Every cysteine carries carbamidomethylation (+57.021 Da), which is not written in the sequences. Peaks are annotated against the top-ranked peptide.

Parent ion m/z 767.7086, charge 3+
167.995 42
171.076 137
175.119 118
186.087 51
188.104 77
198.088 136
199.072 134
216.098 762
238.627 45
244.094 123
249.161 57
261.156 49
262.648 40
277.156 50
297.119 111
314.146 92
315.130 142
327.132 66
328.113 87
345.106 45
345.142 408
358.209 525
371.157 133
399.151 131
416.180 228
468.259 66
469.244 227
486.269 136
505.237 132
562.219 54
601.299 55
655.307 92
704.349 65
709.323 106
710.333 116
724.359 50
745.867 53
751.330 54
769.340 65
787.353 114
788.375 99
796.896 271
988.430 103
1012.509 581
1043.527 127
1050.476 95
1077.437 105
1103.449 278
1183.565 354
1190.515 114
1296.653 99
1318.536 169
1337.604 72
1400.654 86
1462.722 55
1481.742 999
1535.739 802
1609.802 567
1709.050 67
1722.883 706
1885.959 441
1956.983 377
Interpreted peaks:
261.16,y2
358.21,y3
486.27,y4
601.30,y5
787.35,y7
1012.51,y9
1183.57,y11
1296.65,y12
1481.74,y14
1609.80,y15
1722.88,y16
1885.96,y17
1956.98,y18
1043.53,y19²⁺
216.10,b2
345.14,b3
416.18,b4
468.26,y4-H2O
469.24,y4-NH3
769.34,y7-H2O
704.35,y13-NH3²⁺
796.90,y15-NH3²⁺
198.09,b2-H2O
199.07,b2-NH3
327.13,b3-H2O
328.11,b3-NH3
399.15,b4-NH3
562.22,b5-NH3
988.43,b9-NH3
188.10,a2
186.09,QG internal
244.09,NE internal
249.16,YL-CO internal
277.16,YL internal
297.12,NEA-H2O internal
314.15,QGQ internal
315.13,NEA internal
655.31,PKGEDQ internal
Top hit: TNEAYLQGQLGNPKGEDQPNK (high)
Precursor mass error: +0.3 ppm; Share of listed intensity explained: 74%; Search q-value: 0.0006

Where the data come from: Taxon: Enterobacter cloacae. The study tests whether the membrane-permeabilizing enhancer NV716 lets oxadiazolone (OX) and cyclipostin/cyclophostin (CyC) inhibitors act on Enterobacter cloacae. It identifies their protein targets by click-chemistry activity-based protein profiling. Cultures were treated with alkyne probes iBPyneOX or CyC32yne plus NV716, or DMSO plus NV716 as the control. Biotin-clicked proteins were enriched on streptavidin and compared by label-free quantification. Cleaved with trypsin. Spectra from Q Exactive Plus. The peak lists were processed by MaxQuant, which moves fragments of known charge to their 1+ m/z.